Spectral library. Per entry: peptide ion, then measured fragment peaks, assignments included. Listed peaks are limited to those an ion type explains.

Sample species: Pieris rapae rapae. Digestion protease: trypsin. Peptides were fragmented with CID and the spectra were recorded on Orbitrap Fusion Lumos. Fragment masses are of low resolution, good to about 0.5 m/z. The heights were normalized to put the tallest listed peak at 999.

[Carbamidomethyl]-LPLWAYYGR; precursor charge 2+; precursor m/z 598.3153
<pre>
268.11 Th, 102 "b2+"
381.20 Th, 82 "b3+"
395.23 Th, 121 "y3+"
513.36 Th, 999 "y8++"
558.09 Th, 348 "y4+"
559.18 Th, 150 "y4+ isotope"
629.20 Th, 486 "y5+"
630.15 Th, 142 "y5+ isotope"
638.26 Th, 182 "b5+"
815.30 Th, 452 "y6+"
816.27 Th, 184 "y6+ isotope"
928.35 Th, 260 "y7+"
929.29 Th, 174 "y7+ isotope"
964.42 Th, 49 "b7+"
1025.42 Th, 615 "y8+"
1026.41 Th, 260 "y8+ isotope"
</pre>
Chance of being right: 85%